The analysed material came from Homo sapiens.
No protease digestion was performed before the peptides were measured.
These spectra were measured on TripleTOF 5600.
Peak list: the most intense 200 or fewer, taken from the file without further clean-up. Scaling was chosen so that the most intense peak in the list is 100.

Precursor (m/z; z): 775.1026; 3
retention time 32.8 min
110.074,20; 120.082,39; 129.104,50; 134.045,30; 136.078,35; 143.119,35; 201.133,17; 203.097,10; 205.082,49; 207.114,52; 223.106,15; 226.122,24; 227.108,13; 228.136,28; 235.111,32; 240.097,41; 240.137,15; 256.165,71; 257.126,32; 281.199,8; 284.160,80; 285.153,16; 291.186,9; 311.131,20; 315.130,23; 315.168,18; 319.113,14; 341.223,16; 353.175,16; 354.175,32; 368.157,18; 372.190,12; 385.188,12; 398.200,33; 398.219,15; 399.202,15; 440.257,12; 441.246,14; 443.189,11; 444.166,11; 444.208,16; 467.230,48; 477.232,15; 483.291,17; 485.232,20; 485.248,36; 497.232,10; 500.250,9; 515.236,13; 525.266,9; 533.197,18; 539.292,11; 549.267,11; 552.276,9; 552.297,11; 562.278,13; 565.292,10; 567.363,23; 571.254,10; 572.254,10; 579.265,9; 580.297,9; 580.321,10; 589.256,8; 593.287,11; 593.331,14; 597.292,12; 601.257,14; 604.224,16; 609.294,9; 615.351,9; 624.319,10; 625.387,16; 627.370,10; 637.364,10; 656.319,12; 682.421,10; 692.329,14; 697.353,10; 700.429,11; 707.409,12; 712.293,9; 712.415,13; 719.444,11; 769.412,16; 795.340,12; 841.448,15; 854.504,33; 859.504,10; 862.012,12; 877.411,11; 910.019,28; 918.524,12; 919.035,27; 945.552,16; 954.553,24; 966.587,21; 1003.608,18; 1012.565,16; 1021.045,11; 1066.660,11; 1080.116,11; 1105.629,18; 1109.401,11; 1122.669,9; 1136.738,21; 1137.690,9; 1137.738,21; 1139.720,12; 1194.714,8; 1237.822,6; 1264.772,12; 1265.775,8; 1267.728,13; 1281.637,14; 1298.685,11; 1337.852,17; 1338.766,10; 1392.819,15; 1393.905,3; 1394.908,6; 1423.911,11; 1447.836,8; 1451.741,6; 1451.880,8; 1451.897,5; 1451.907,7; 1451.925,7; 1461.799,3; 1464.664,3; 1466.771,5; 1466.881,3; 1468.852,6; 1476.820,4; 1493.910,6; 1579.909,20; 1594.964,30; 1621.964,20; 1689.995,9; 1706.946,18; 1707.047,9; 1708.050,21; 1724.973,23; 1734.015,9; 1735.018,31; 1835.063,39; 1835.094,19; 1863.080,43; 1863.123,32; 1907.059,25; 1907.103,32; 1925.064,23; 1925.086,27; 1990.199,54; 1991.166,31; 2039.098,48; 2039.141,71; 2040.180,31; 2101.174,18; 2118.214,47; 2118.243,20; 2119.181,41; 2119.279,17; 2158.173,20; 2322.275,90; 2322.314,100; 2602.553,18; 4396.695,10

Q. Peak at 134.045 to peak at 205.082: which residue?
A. The spacing of 71.037 matches alanine (A), whose residue mass is 71.037.

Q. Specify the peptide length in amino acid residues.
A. Its length is 21 residues.

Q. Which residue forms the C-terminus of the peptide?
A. Aspartate (D).

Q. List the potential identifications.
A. [Acetyl]-AGLNSLEAVKRKIQALQQQAD
Confidence: 99%

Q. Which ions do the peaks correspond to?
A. 134.045 is y(1), 205.082 is y(2), 589.256 is y(5), 1298.685 is y(11), 2040.180 is y(18), 1105.629 is y(20)(2+), 284.160 is b(3), 398.200 is b(4), 485.232 is b(5), 1621.964 is b(15), 1735.018 is b(16), 1863.080 is b(17), 1991.166 is b(18), 2119.181 is b(19), 315.130 is y(3)-H2O, 443.189 is y(4)-H2O, 444.166 is y(4)-NH3, 571.254 is y(5)-H2O, 1579.909 is y(14)-NH3, 854.504 is y(15)-H2O(2+), 954.553 is y(17)-H2O(2+), 467.230 is b(5)-H2O, 580.297 is b(6)-H2O, 859.504 is b(16)-NH3(2+), 2101.174 is b(19)-H2O, 256.165 is a(3), 1707.047 is a(16), 1835.094 is a(17), 769.412 is p-NH3(3+), 285.153 is int. GLN, 315.168 is int. LNS, 372.190 is int. GLNS, 385.188 is int. QQQ, 441.246 is int. QALQ, 444.208 is int. NSLE, 399.202 is b(4) isotope